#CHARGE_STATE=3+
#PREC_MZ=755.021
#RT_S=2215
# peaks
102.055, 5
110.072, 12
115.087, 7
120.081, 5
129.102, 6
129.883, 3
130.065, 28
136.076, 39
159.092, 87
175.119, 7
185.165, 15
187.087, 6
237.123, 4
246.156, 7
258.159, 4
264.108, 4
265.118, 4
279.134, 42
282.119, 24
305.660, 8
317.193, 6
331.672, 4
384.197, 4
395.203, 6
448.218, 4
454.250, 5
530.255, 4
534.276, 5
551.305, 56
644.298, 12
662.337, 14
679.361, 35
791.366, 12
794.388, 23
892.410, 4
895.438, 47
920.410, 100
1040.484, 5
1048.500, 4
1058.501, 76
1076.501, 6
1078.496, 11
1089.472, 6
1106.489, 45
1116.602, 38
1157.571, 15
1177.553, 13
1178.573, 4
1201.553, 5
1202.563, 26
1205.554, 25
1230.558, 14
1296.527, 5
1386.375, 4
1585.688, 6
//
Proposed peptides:
* (carb)-VSREEFEWVYTDQPHAAR 75%
* none of these 25%
Observed mass: 2262.041 Da
Peak assignments:
  102.055 immonium E
  110.072 immonium H
  115.087 a1
  120.081 immonium F
  136.076 immonium Y
  159.092 immonium W
  175.119 y1
  237.123 internal YT-28
  246.156 y2
  265.118 internal YT
  317.193 y3
  331.672 y6-17(2+)
  448.218 y8(2+)
  454.250 y4
  534.276 y5-17
  551.305 y5
  644.298 b5
  662.337 y6-17
  679.361 y6
  791.366 b6
  794.388 y7
  892.410 a7
  895.438 y8
  920.410 b7
  1040.484 y9-18
  1058.501 y9
  1078.496 a8
  1089.472 b8-17
  1106.489 b8
  1157.571 y10
  1205.554 b9

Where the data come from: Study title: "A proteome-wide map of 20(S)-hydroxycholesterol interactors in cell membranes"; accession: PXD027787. Material from Mus musculus was analysed. The sample: strain: NIH3T3; material: cell lysate; extract: biotinylated 20(S)-hydroxycholesterol probe pulldown. Protease for the digest: trypsin. The fragmentation method was HCD.